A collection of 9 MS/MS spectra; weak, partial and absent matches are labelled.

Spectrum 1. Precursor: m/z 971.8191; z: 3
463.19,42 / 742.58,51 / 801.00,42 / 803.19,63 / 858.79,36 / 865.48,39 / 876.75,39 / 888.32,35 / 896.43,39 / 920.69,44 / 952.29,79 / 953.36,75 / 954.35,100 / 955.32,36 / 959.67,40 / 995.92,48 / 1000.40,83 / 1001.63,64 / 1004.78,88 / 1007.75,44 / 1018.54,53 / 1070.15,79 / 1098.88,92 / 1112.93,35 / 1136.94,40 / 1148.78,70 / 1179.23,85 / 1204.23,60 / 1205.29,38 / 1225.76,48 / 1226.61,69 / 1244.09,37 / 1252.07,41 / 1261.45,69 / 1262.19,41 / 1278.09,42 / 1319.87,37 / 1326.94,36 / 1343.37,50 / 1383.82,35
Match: NLMGAMVTSIPVVAVYSNLSC(cam)EIAMNK picked at isotope +1
Estimated confidence: likely, 75%
Also possible: NLMGAMVTSIPVVAVYSN(deam)LSC(cam)EIAMNK [long shot, 10%]
Marked peaks (top candidate):
463.19: y4
742.58: b15(2+)
865.48: y7
952.29: y8
1004.78: y18(2+)
1018.54: b10
1098.88: y20(2+)
1179.23: y10
1225.76: b23(2+)
1261.45: b24(2+)
1278.09: y24(2+)
1326.94: b25(2+)
1343.37: y25(2+)
1383.82: b26(2+)

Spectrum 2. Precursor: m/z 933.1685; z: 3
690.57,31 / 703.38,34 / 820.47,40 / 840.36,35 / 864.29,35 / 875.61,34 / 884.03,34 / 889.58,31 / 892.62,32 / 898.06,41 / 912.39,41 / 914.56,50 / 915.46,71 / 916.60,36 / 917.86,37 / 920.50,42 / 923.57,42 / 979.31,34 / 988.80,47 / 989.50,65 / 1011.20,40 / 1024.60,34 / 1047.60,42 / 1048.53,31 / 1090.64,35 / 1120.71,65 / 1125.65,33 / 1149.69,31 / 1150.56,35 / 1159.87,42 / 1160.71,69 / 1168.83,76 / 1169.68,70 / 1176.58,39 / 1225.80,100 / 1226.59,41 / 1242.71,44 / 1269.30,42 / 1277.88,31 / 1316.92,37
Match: IQLDSPDAPVLMVLQENIC(cam)TVLSLK picked at isotope +1
Estimated confidence: very likely, 90%
Also possible: n/a
Formula: C123H210N30O39S2
Calculated mass: 2795.4813 Da
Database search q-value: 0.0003
Marked peaks:
690.57: b13(2+)
820.47: y7
840.36: b8
875.61: b16(2+)
979.31: y17(2+)
989.50: b18(2+)
1047.60: y9
1048.53: y9+i
1120.71: y20(2+)
1149.69: b11
1176.58: y10
1225.80: b22(2+)
1269.30: b23(2+)

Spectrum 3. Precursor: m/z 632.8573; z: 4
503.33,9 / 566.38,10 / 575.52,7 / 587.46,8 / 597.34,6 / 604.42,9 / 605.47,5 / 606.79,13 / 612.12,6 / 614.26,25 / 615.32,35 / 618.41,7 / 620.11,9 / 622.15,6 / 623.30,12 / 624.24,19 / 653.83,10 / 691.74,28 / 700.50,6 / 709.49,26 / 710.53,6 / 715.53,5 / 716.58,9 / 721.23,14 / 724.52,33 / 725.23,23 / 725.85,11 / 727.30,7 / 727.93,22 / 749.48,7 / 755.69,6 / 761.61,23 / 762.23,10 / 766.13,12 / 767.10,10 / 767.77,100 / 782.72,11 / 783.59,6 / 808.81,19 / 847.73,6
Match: NLEVLSLDLLGNGLHALLHMGAVK picked at isotope +1
Estimated confidence: likely, 65%
Also possible: anything else [long shot, 35%]
Marked peaks:
624.24: y12(2+) or y6-H2O
709.49: y14(2+)
724.52: y21(3+)
766.13: y15(2+)
767.77: y22(3+)

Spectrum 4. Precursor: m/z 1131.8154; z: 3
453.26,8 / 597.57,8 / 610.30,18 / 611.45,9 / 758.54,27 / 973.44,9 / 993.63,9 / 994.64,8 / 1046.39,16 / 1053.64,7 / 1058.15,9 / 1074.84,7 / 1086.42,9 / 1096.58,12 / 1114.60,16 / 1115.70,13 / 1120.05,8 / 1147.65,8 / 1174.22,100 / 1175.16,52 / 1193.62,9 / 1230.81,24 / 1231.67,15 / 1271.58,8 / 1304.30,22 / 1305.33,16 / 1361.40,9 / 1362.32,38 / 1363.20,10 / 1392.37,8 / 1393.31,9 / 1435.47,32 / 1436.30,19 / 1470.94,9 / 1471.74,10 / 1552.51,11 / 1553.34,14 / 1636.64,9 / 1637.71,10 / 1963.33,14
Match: C(cam)EYAFDFITPC(cam)AC(cam)NQPPQPQDKDPHDEL picked at isotope +1
Estimated confidence: very likely, 90%
Also possible: C(cam)EYAFDFITPC(cam)AC(cam)N(deam)QPPQPQDKDPHDEL [long shot, 5%]
Formula: C146H210N38O50S3
Calculated mass: 3391.4220 Da
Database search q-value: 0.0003
Marked peaks (top candidate):
453.26: b3
597.57: y10(2+)
610.30: y5
611.45: y5+i
758.54: y13(2+)
1046.39: b8
1074.84: y18(2+)
1096.58: y9
1114.60: y19-H2O(2+)
1147.65: b9
1174.22: y20(2+)
1193.62: y10
1230.81: y21(2+)
1304.30: y22(2+)
1361.40: y23(2+)
1392.37: b23(2+)
1435.47: y24(2+)
1470.94: y25(2+)
1552.51: y26(2+)

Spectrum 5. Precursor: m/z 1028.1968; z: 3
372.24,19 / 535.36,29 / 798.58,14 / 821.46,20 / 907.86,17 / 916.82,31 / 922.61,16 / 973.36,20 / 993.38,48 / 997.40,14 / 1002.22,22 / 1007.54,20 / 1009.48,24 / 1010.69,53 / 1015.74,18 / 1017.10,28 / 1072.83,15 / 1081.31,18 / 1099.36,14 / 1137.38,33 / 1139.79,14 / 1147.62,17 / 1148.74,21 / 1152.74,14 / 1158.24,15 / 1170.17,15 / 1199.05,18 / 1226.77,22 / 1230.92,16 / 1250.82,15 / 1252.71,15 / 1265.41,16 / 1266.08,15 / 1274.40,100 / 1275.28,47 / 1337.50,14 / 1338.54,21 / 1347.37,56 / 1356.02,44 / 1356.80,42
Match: EIYSLLDDLNNKVTNVLQSTAQSYPQK picked at isotope +1
Estimated confidence: likely, 75%
Also possible: anything else [long shot, 25%]
Marked peaks:
372.24: y3
535.36: y4
821.46: y7
916.82: b16(2+)
922.61: y8
973.36: b17(2+)
1009.48: y9
1010.69: y18(2+)
1137.38: y10
1230.92: b22(2+)
1265.41: b23-H2O(2+)
1274.40: b23(2+)
1338.54: y24(2+)
1356.02: b24(2+)

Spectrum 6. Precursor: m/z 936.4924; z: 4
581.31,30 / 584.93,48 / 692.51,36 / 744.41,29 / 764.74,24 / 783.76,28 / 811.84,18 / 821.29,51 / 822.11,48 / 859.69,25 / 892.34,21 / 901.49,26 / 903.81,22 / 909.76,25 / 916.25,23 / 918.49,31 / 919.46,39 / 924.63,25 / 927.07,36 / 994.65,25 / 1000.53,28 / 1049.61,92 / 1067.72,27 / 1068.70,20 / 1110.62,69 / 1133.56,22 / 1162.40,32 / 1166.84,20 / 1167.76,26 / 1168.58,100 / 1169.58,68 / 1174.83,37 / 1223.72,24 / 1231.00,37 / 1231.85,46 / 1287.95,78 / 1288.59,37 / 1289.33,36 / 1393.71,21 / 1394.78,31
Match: IKPGSMGKPAPGIDLEIVDEEGNILPNNVEGNVGLR picked at isotope +1
Estimated confidence: toss-up, 45%
Also possible: IKPGSMGKPAPGIDLEIVDEEGN(deam)ILPNNVEGNVGLR [long shot, 5%]; anything else [toss-up, 50%]
Marked peaks (top candidate):
584.93: y11(2+)
744.41: y7
783.76: y15(2+) or b23(3+)
821.29: b24(3+)
1000.53: b29(3+)
1133.56: b33(3+)
1167.76: y34(3+)
1168.58: y11
1169.58: y11+i
1174.83: b23(2+)
1231.00: b24(2+)
1287.95: b25(2+)
1393.71: b27(2+)
1394.78: y13

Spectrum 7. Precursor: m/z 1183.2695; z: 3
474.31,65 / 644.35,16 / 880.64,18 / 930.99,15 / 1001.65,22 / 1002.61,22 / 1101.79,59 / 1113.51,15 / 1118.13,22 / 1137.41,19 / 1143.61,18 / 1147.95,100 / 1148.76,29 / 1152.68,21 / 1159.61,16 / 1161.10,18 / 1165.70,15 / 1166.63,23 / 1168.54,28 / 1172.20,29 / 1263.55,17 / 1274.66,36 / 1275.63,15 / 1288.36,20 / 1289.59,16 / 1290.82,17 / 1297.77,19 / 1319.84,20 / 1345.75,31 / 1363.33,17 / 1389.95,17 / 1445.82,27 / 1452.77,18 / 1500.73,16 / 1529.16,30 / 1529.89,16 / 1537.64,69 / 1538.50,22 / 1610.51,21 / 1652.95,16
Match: IPIPVSEGLDPLTLLTDDAQIASWNNEGLPSDR picked at isotope +1
Estimated confidence: very likely, 85%
Also possible: anything else [long shot, 15%]
Formula: C156H248N40O54
Calculated mass: 3545.7890 Da
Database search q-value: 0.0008
Marked peaks:
474.31: y4
644.35: y6
1001.65: y9
1101.79: b21(2+)
1137.41: b22(2+)
1263.55: y23(2+)
1274.66: y11
1275.63: y11+i
1345.75: y12
1445.82: b14
1537.64: b29(2+)

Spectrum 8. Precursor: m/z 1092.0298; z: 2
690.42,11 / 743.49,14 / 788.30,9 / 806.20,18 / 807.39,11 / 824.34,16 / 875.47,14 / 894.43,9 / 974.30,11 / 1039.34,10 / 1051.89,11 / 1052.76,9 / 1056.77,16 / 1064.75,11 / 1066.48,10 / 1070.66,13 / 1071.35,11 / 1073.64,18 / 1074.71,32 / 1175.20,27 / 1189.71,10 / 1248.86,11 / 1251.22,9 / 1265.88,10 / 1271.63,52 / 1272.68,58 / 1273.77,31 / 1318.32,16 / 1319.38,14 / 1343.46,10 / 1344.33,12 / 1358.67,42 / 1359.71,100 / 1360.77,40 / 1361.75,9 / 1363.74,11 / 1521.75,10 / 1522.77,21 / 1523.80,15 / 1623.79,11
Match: VDDETTYSPEELLAMVLEK picked at isotope +1
Estimated confidence: toss-up, 60%
Also possible: anything else [toss-up, 40%]
Marked peaks:
690.42: y6
806.20: b7-H2O
807.39: b7-H2O+i
824.34: b7
1271.63: y11
1358.67: y12
1521.75: y13

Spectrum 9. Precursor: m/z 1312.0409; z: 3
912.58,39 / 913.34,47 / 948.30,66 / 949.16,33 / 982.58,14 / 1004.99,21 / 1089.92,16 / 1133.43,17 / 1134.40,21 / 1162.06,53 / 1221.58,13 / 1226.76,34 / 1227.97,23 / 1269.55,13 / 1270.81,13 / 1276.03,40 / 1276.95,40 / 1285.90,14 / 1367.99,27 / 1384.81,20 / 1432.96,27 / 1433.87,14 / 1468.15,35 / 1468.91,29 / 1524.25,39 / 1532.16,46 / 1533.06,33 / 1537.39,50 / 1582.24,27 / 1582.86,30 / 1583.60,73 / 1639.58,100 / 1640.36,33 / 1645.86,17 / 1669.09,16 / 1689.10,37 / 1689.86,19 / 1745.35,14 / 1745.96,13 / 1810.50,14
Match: NTTQLVLTQAEIAVEGSGLLAPQ(deam)TIDISSPIKPGDEVK
Estimated confidence: likely, 80%
Also possible: anything else [long shot, 20%]
Marked peaks:
912.58: y27(3+)
982.58: y9
1004.99: y19(2+)
1089.92: y21(2+)
1133.43: y22(2+)
1162.06: y23(2+)
1226.76: y24(2+)
1269.55: y12
1276.03: b25(2+) or y25(2+)
1384.81: y13
1432.96: y28(2+)
1468.15: y29(2+) or b29-H2O(2+)
1532.16: y30(2+)
1582.24: b31(2+)
1582.86: y31(2+)
1639.58: y32(2+)
1645.86: b32(2+)
1669.09: b16
1689.10: y33(2+)
1745.35: y34(2+)

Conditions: The analysed material came from Magallana gigas. Proteins were cut into peptides with trypsin. Fragment tolerance: 0.5 m/z.